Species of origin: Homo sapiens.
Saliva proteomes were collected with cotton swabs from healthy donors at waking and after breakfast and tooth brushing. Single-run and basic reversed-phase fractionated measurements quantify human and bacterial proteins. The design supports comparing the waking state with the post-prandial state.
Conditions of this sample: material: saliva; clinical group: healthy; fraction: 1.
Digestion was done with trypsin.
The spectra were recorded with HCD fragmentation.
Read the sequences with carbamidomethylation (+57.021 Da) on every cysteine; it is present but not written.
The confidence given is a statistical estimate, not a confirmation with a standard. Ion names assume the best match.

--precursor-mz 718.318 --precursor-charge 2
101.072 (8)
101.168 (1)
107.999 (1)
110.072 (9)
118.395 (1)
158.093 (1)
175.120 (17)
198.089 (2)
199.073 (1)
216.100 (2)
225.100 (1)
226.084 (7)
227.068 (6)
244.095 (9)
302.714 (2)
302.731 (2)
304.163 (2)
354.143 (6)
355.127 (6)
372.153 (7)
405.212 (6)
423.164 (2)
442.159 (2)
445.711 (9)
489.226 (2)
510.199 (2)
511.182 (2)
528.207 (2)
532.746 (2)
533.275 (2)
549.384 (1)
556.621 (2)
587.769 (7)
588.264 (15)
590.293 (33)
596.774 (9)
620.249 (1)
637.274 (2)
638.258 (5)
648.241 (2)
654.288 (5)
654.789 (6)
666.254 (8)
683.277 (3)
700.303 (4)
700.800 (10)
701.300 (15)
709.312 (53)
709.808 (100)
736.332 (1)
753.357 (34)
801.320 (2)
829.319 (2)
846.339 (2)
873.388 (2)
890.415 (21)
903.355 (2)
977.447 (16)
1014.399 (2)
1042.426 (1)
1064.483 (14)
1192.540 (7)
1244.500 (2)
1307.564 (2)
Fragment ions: y1+ +R 175.12, y2+ +E 304.16, y3+ +T 405.21, y4+ +Q 533.28, y5+ +G 590.29, y6+ +Y 753.36, y7+ +H 890.42, y7++ 445.71, y8+ +S 977.45, y8++ 489.23, y9+ +S 1064.48, y9++ 532.75, y10+ +Q 1192.54, y10++ 596.77, y11+ +D 1307.56, y11++ 654.29, b2+ +QD 244.10, b3+ +Q 372.15, b6+ +SSH 683.28, b7+ +Y 846.34, b8+ +G 903.36, y1-NH3+ 158.09, y6-NH3+ 736.33, y7-NH3+ 873.39, y10-H2O++ 587.77, y10-NH3++ 588.26, b2-H2O+ 226.08, b2-NH3+ 227.07, b3-H2O+ 354.14, b3-NH3+ 355.13, b4-NH3+ 442.16, b5-H2O+ 528.21, b6-NH3+ 666.25, b7-NH3+ 829.32, b9-NH3+ 1014.40, b11-NH3+ 1244.50, a1+ 101.07, a2+ 216.10, precursor-H2O++ 709.31, precursor-NH3++ 709.81, SH internal 225.10, Imm-H 110.07, y11++ isotope 654.79
Interpretation: QDQSSHYGQTER (99%)
Chemical formula: C57H86N20O24 | Calculated mass: 1434.6124 Da | Intensity explained: 88% | Bonds covered: 11 of 11 | Protein match: Repetin (RPTN, Q6XPR3) | Position in protein: 397-408 | Taxon: Homo sapiens | Measured neutral mass: 1434.621 Da